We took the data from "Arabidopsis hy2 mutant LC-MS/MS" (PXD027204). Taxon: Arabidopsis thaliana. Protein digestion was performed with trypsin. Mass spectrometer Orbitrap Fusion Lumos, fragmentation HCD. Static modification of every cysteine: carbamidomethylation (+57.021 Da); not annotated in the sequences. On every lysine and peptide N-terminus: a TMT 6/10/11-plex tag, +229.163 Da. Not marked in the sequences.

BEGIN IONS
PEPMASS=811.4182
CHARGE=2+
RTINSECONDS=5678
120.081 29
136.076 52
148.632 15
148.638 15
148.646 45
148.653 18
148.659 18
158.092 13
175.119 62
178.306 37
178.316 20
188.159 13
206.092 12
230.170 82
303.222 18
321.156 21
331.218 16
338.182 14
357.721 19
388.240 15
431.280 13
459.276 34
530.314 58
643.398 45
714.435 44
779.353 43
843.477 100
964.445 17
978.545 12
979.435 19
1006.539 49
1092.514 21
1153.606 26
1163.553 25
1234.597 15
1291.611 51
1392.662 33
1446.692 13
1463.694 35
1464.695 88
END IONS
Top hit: TGAALAEYFMYR, firm, 99%
Modifications: only the fixed ones
Elemental formula: C72[13C]4H113N16[15N]O20S
Share of listed intensity explained: 69%
Cleavages seen: 11 of 11
Protein: ATP synthase subunit alpha, chloroplastic (atpA, P56757)
Measured neutral mass: 1620.822 Da
Peaks accounted for: 175.119 [y1], 338.182 [y2], 779.353 [y5], 979.435 [y7], 1092.514 [y8], 1163.553 [y9], 1234.597 [y10], 1291.611 [y11], 331.218 [b1], 388.240 [b2], 459.276 [b3], 530.314 [b4], 643.398 [b5], 714.435 [b6], 843.477 [b7], 1006.539 [b8], 1153.606 [b9], 158.092 [y1-17], 321.156 [y2-17], 303.222 [a1], 431.280 [a3], 978.545 [a8], 120.081 [immonium F], 136.076 [immonium Y], 230.170 [cleaved tag]